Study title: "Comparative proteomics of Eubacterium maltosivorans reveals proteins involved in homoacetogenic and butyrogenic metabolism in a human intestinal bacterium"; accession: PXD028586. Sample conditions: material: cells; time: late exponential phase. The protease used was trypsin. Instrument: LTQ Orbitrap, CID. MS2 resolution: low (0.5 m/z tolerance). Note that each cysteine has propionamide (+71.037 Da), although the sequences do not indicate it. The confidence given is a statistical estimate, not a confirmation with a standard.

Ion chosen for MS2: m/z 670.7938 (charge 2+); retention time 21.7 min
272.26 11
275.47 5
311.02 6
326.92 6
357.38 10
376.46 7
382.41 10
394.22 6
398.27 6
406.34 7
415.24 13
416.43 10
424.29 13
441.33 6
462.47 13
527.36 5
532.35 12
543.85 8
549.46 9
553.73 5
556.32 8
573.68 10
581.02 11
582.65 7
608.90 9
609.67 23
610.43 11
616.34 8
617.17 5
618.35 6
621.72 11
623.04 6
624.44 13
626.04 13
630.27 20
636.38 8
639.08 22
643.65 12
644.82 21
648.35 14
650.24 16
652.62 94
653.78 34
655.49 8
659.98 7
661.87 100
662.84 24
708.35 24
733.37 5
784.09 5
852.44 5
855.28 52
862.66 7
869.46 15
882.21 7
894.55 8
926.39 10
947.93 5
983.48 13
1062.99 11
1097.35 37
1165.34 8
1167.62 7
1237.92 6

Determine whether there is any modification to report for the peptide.
Yes, the peptide has oxidation on M8.

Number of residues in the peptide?
The peptide has 12 residues.

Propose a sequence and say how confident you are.
NENGAFVM(ox)DEAK
Confidence: confident
Competing matches: nothing close

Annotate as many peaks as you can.
398.27 [b4-17]; 415.24 [b4]; 462.47 [y4]; 549.46 [y10(2+)]; 616.34 [b6-17]; 661.87 [p-18(2+)]; 708.35 [y6]; 855.28 [y7]; 926.39 [y8]; 983.48 [y9]; 1097.35 [y10]

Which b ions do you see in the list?
b4.